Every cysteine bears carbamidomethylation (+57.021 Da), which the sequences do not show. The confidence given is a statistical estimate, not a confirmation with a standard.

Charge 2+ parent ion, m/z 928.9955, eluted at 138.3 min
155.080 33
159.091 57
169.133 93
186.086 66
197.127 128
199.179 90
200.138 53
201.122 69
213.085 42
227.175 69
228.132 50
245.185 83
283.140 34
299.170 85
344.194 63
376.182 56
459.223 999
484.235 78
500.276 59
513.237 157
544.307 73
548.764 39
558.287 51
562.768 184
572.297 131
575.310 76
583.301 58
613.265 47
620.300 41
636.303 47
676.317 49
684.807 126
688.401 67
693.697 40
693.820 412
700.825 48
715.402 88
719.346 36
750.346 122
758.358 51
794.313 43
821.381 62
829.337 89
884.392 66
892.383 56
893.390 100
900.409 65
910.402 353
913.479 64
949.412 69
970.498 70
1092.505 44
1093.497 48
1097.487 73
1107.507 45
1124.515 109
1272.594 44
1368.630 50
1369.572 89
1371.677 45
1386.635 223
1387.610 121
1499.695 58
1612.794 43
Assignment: QAFHEDTVPVFDLLIL (prob. 0.99)
PTMs: none; Elemental formula: C88H133N19O25; Calculated monoisotopic mass: 1855.9720 Da; Precursor error: +2.4 ppm; Intensity explained: 57%; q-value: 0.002; Residues the ladder does not order: Q1-H4, D6-T7, V8-P9
Annotated peaks:
155.080 33 ?
159.091 57 ?
169.133 93 ?
186.086 66 ?
197.127 128 ?
199.179 90 ?
200.138 53 ?
201.122 69 ?
213.085 42 ?
227.175 69 y2-H2O
228.132 50 ?
245.185 83 y2
283.140 34 ?
299.170 85 ?
344.194 63 internal-PVF
376.182 56 internal-FDL
459.223 999 internal-PVFD
484.235 78 b4
500.276 59 ?
513.237 157 b9++
544.307 73 ?
548.764 39 ?
558.287 51 ?
562.768 184 b10++
572.297 131 ?
575.310 76 ?
583.301 58 ?
613.265 47 b5
620.300 41 ?
636.303 47 b11++
676.317 49 ?
684.807 126 b12-H2O++
688.401 67 ?
693.697 40 ?
693.820 412 b12++
700.825 48 ?
715.402 88 ?
719.346 36 ?
750.346 122 b13++
758.358 51 ?
794.313 43 ?
821.381 62 ?
829.337 89 b7
884.392 66 ?
892.383 56 ?
893.390 100 ?
900.409 65 ?
910.402 353 b8-H2O
913.479 64 ?
949.412 69 ?
970.498 70 ?
1092.505 44 ?
1093.497 48 ?
1097.487 73 ?
1107.507 45 b10-NH3
1124.515 109 b10
1272.594 44 ?
1368.630 50 b12-H2O
1369.572 89 b12-NH3
1371.677 45 ?
1386.635 223 b12
1387.610 121 ?
1499.695 58 b13
1612.794 43 b14

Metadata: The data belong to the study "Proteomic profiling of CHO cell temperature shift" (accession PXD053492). This sample is of Cricetulus griseus origin. Conditions of this sample: strain: CHO-K1 (monoclonal antibody producing); material: cells; medium: SFM-II; treatment: temperature shift to 31 °C. The peptides come from proteins digested with trypsin. Acquisition: HCD on Orbitrap Eclipse.